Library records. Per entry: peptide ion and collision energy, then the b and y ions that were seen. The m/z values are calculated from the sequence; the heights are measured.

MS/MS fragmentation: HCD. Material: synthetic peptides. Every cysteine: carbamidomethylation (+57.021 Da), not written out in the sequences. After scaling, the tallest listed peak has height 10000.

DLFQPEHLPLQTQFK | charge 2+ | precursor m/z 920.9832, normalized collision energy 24
147.113 800 = y1, 229.118 2200 = b2, 294.181 2300 = y2, 376.187 3401 = b3, 422.240 800 = y3, 504.245 2700 = b4, 523.287 1600 = y4, 556.317 300 = y9(2+)
651.346 800 = y5, 659.843 400 = b11(2+), 669.364 9102 = y11(2+), 710.367 300 = b12(2+), 733.394 2100 = y12(2+), 774.396 800 = b13(2+), 806.928 3601 = y13(2+), 847.930 900 = b14(2+)
861.483 10000 = y7, 863.470 3899 = y14(2+), 867.400 2600 = b7, 974.567 2800 = y8, 980.484 6499 = b8, 1111.626 1801 = y9, 1190.620 800 = b10, 1240.668 300 = y10
1318.679 1000 = b11, 1337.721 9502 = y11, 1419.727 400 = b12, 1465.780 200 = y12

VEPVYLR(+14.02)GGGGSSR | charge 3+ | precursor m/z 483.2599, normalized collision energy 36
175.119 700 = y1, 229.118 1200 = b2, 374.196 400 = y8(2+), 430.738 1000 = y9(2+), 463.226 100 = y5, 512.270 8198 = y10(2+), 520.247 300 = y6, 561.804 5698 = y11(2+)
577.269 1700 = y7, 610.331 10000 = y12(2+), 674.852 300 = y13(2+)

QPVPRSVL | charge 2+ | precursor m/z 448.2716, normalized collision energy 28
132.102 2759 = y1, 286.182 1379 = y5(2+), 382.724 2413 = b7(2+), 474.303 690 = y4, 571.356 10000 = y5, 670.425 3103 = y6, 767.477 345 = y7

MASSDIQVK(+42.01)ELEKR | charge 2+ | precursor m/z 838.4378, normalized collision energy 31
175.119 1600 = y1, 203.085 2000 = b2, 303.214 2300 = y2, 492.176 1600 = b5, 674.383 2500 = y5, 693.883 2100 = y11(2+), 737.399 5298 = y12(2+), 844.489 10000 = y6
943.557 5498 = y7, 1071.616 7798 = y8, 1184.700 2300 = y9, 1299.727 1899 = y10, 1386.759 1400 = y11